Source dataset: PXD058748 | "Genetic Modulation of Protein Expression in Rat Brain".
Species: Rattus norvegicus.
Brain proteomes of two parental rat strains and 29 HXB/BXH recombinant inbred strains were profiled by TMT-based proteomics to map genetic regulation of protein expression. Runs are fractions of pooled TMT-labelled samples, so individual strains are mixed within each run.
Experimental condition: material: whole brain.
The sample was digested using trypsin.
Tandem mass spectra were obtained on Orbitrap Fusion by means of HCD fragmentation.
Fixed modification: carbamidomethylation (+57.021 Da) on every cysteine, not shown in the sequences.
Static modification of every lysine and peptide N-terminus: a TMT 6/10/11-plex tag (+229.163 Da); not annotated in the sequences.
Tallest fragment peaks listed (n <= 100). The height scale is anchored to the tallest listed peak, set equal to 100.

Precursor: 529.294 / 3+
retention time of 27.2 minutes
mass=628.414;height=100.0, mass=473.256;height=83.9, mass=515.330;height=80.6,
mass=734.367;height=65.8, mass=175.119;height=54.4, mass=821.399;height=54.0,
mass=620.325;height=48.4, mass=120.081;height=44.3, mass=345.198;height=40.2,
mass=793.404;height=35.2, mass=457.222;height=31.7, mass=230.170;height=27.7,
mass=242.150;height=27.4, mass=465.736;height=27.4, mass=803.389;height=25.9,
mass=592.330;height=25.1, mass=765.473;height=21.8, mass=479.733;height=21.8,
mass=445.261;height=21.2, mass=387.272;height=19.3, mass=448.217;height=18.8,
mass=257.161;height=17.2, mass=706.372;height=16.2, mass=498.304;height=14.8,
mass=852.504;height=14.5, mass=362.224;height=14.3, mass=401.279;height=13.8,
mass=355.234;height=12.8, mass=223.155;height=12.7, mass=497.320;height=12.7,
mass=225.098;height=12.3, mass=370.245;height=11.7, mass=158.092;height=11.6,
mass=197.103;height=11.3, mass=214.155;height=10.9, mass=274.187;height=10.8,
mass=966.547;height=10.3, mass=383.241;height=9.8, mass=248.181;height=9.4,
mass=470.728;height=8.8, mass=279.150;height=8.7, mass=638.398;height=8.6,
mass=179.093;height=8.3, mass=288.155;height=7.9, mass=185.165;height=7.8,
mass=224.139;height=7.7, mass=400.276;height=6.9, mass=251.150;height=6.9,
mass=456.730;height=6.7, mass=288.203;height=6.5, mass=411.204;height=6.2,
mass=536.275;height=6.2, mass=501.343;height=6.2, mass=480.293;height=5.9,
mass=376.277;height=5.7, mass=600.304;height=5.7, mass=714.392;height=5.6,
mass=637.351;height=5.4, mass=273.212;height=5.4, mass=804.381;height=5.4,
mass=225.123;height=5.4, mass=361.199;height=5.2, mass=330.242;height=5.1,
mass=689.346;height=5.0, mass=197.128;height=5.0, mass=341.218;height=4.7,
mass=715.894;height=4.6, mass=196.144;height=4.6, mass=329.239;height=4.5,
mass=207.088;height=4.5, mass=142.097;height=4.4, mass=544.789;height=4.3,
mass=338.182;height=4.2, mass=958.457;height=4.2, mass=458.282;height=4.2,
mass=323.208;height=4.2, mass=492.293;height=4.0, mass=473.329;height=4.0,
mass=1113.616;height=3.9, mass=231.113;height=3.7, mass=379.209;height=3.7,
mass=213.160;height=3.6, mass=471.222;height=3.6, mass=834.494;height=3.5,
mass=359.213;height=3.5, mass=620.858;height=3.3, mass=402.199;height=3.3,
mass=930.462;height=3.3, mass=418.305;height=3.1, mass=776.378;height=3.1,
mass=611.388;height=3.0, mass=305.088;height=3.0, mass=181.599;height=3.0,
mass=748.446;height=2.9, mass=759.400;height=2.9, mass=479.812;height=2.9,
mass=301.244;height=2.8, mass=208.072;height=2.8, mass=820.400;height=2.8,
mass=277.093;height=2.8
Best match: DQFNSHIQLVR
Assignment confidence: confident, 99%
Other candidates: none
Modifications: only the fixed ones; Formula: C67[13C]4H113N20[15N]O20; Cleavages seen: 10 of 10; Precursor neutral mass: 1584.860 Da
Peak labels: 120.081 -> F immonium, 158.092 -> y1-NH3, 175.119 -> y1, 185.165 -> int. LV-CO, 197.103 -> int. SH-CO, 207.088 -> int. SH-H2O, 213.160 -> int. LV, 214.155 -> int. IQ-CO, 223.155 -> int. HI-CO, 225.098 -> int. SH, 230.170 -> whole tag, 242.150 -> int. IQ, 251.150 -> int. HI, 257.161 -> y2-NH3, 274.187 -> y2, 338.182 -> int. SHI, 341.218 -> int. QLV, 345.198 -> b1, 355.234 -> int. IQL, 370.245 -> y3-NH3, 379.209 -> int. HIQ, 383.241 -> y6^2+, 387.272 -> y3, 445.261 -> a2, 470.728 -> b6-H2O^2+, 471.222 -> b6-NH3^2+, 473.256 -> b2, 479.733 -> b6^2+, 492.293 -> int. HIQL, 497.320 -> y4-H2O, 498.304 -> y4-NH3, 515.330 -> y4, 536.275 -> b7^2+, 592.330 -> a3, 600.304 -> b8^2+, 611.388 -> y5-NH3, 620.325 -> b3, 628.414 -> y5, 706.372 -> a4, 734.367 -> b4, 748.446 -> y6-NH3, 765.473 -> y6, 793.404 -> a5, 803.389 -> b5-H2O, 821.399 -> b5, 834.494 -> y7-H2O, 852.504 -> y7, 930.462 -> a6, 958.457 -> b6, 966.547 -> y8, 1113.616 -> y9